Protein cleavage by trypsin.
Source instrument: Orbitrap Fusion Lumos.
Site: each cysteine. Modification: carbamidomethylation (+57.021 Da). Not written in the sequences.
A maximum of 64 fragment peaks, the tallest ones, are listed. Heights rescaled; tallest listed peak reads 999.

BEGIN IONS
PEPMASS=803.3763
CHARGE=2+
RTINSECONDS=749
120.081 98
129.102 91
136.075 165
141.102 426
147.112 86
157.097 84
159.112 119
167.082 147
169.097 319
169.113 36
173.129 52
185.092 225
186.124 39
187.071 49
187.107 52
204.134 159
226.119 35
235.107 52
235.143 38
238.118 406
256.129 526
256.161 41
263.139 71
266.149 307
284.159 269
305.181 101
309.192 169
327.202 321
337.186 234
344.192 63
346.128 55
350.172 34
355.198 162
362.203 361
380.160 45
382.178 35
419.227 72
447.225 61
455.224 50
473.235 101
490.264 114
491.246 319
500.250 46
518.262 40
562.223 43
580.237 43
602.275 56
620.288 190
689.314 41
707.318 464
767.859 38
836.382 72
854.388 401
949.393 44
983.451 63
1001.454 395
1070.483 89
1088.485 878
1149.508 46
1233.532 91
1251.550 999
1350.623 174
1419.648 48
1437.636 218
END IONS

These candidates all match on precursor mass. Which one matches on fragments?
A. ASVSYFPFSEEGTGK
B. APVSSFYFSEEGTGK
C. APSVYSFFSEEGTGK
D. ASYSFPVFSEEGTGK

(C)

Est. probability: 0.99
Fragment matches: 120.081 = immonium F | 129.102 = y1-H2O | 136.075 = immonium Y | 141.102 = a2 | 147.112 = y1 | 157.097 = internal PS-CO | 167.082 = internal PS-H2O | 169.097 = b2 | 185.092 = internal PS | 186.124 = y2-H2O | 187.071 = internal EG | 187.107 = y2-NH3 | 204.134 = y2 | 235.107 = internal SF | 235.143 = internal VY-CO | 238.118 = b3-H2O | 256.129 = b3 | 263.139 = internal VY | 266.149 = internal PSV-H2O | 284.159 = internal PSV | 305.181 = y3 | 327.202 = a4 | 337.186 = b4-H2O | 344.192 = y4-H2O | 350.172 = internal SVY | 355.198 = b4 | 362.203 = y4 | 382.178 = internal SFF | 447.225 = internal PSVY | 473.235 = y5-H2O | 490.264 = a5 | 491.246 = y5 | 500.250 = b5-H2O | 518.262 = b5 | 602.275 = y6-H2O | 620.288 = y6 | 689.314 = y7-H2O | 707.318 = y7 | 767.859 = y14(2+) | 836.382 = y8-H2O | 854.388 = y8 | 983.451 = y9-H2O | 1001.454 = y9 | 1070.483 = y10-H2O | 1088.485 = y10 | 1233.532 = y11-H2O | 1251.550 = y11 | 1350.623 = y12 | 1419.648 = y13-H2O